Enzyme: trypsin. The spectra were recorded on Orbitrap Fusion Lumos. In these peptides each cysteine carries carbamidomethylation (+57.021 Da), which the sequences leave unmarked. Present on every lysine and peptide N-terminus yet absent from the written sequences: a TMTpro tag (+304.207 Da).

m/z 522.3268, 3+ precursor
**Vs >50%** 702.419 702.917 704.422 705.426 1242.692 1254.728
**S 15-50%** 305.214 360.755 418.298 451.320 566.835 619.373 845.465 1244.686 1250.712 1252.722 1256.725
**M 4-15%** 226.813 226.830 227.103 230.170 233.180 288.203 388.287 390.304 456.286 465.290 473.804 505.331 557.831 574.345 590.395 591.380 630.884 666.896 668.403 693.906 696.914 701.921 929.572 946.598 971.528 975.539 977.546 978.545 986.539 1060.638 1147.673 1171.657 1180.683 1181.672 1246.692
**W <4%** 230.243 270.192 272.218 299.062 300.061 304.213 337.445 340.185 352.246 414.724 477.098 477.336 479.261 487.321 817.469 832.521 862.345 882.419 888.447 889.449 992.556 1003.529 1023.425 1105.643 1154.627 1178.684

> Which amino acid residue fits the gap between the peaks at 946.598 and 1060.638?
The gap amounts to 114.040; the matching residue is asparagine (N) at residue mass 114.043.

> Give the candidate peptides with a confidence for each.
LSNPELRK (prob. 99%)

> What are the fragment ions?
304.213 y2++; 305.214 cleaved tag; 340.185 int(PEL); 352.246 y3-NH3++; 360.755 y3++; 390.304 a1; 418.298 b1; 451.320 y1; 465.290 y5-NH3++; 473.804 y5++; 477.336 a2; 487.321 b2-H2O; 505.331 b2; 557.831 b7++; 574.345 y7++; 590.395 y2-NH3; 591.380 a3; 619.373 b3; 817.469 a5; 832.521 y4-NH3; 845.465 b5; 929.572 y5-NH3; 946.598 y5; 1060.638 y6; 1147.673 y7

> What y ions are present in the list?
y1, y2, y3, y5, y6 and y7.

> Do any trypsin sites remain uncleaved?
Missed cleavages: 1; C-terminal to R7.

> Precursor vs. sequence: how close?
The calculated m/z is 522.3271, so the error is -0.5 ppm.